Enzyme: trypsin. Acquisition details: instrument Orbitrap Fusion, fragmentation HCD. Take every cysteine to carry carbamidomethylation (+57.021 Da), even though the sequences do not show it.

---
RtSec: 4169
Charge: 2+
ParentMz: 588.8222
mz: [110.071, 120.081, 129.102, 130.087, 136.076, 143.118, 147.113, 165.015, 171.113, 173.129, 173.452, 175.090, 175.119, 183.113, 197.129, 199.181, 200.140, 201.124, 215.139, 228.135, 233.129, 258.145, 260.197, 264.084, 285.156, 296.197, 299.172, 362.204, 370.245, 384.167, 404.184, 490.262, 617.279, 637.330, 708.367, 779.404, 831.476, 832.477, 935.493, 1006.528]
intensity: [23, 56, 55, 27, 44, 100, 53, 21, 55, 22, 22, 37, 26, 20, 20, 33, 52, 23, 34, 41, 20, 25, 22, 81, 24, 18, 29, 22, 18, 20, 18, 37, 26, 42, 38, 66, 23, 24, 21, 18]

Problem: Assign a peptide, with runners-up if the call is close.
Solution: GIAGVAAFGANTK
Estimated confidence: almost certain, 99%
Lower-ranked matches: none

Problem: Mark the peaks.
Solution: 120.081 -> F immonium, 129.102 -> y1-H2O, 130.087 -> y1-NH3, 143.118 -> a2, 147.113 -> y1, 171.113 -> b2, 228.135 -> AGV internal, 299.172 -> b4, 362.204 -> y3, 490.262 -> y5, 637.330 -> y6, 708.367 -> y7, 779.404 -> y8, 935.493 -> y10, 1006.528 -> y11

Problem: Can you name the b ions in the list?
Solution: b2 and b4.

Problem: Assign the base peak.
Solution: Ion a2 is the peak at m/z 143.118: the first 2 residues (GI), charge 1+, minus CO.

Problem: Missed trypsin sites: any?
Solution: None present.